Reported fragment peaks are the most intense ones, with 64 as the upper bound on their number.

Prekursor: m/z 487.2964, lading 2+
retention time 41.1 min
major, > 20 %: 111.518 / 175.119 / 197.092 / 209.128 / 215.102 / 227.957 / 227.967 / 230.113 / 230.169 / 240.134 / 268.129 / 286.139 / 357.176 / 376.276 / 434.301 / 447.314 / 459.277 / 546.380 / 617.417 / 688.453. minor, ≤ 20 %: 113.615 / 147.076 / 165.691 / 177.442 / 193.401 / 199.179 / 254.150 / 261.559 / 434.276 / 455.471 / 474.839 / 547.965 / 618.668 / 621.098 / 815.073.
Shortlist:
- (+42.01)-ATAAAVAK(+229.16), 99%
Monoisotopic mass: 972.5807 Da; Matched intensity: 56%; Backbone bonds with an ion: 6 of 7; Precursor neutral mass: 972.578 Da
Interpreted peaks: 197.092 b(2)-H2O, 215.102 b(2), 230.169 whole tag, 268.129 b(3)-H2O, 286.139 b(3), 357.176 b(4), 376.276 y(1), 447.314 y(2), 546.380 y(3), 617.417 y(4), 688.453 y(5)

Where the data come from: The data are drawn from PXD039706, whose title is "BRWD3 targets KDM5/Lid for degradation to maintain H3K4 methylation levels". This one is from Drosophila melanogaster. Sample details: material: embryos; time: 18-24 h after egg laying; extract: anti-HA immunoprecipitation; mixed conditions: BRWD3-HA IP and Oregon-R control IP, 3 replicates each. The proteins had been digested by trypsin. Which instrument and fragmentation? Orbitrap Fusion and HCD.